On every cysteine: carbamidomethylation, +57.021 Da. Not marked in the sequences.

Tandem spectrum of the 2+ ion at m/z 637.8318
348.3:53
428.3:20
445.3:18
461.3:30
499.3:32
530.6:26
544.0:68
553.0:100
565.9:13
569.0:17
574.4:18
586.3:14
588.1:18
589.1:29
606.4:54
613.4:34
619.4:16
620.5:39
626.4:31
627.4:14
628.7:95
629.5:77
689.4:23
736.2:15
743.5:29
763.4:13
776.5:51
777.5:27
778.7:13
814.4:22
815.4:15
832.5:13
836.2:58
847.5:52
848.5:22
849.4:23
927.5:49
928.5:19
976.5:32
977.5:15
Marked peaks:
348.3 y3
428.3 b4
461.3 y4
499.3 b5
553.0 y10++
574.4 y5
586.3 b6
628.7 prec-H2O++
689.4 y6
776.5 y7
777.5 y7 iso1
814.4 b8
847.5 y8
848.5 y8 iso1
927.5 b9
928.5 b9 iso1
976.5 y9
977.5 y9 iso1
Best candidate: VAQEASDIISNK - 99%
PTMs: none
Formula: C53H91N15O21
Intensity explained: 52%

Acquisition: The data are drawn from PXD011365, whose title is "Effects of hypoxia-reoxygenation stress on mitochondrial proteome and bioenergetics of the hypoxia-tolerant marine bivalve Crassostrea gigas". The sample was sourced from Magallana gigas. Sample conditions: material: gill mitochondria; extract: phosphoprotein-enriched mitochondrial proteins. The digestion used trypsin. Fragment masses are of low resolution, good to about 0.5 m/z.